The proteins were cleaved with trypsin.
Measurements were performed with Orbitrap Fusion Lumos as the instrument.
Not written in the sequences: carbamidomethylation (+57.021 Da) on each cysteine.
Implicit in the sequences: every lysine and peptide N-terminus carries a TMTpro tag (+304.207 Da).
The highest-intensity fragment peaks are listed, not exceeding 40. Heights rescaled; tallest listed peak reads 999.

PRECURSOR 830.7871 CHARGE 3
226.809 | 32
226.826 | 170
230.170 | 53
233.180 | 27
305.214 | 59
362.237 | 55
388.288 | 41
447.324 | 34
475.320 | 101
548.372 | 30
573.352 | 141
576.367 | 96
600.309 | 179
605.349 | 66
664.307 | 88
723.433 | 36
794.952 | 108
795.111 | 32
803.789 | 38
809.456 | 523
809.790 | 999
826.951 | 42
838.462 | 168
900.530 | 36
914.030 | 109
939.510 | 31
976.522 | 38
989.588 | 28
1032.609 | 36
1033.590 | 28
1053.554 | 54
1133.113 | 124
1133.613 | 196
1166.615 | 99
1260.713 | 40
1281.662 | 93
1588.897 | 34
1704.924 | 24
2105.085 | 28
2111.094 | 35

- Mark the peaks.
  - y6, 664.307
- y8^2 +IK, 605.349
- y13^2, 826.951
- b1 +G, 362.237
- b2 +I, 475.320
- b3 +T, 576.367
- b4 +F, 723.433
- b5 +D, 838.462
- b6 +T, 939.510
- b8 +GG, 1053.554
- b10 +LD, 1281.662
- b12^2 +IK, 914.030
- y6-CH4SO, 600.309
- y7-CH4SO, 1032.609
- y8-CH4SO^2, 573.352
- y9-CH4SO, 1260.713
- y13-CH4SO, 1588.897
- y13-CH4SO^2, 794.952
- y17-H2O, 2111.094
- a2, 447.324
- a3, 548.372
- prec-CH4SO^3, 809.456
- whole tag, 305.214
- prec-CH4SO^3 iso1, 809.790

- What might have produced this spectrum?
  {"GITFDTGGLDIKPSSAM[Oxidation]R": "99%"}

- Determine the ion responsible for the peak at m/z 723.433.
  It is b4 at m/z 723.433: the first 4 residues (GITF), charge 1+.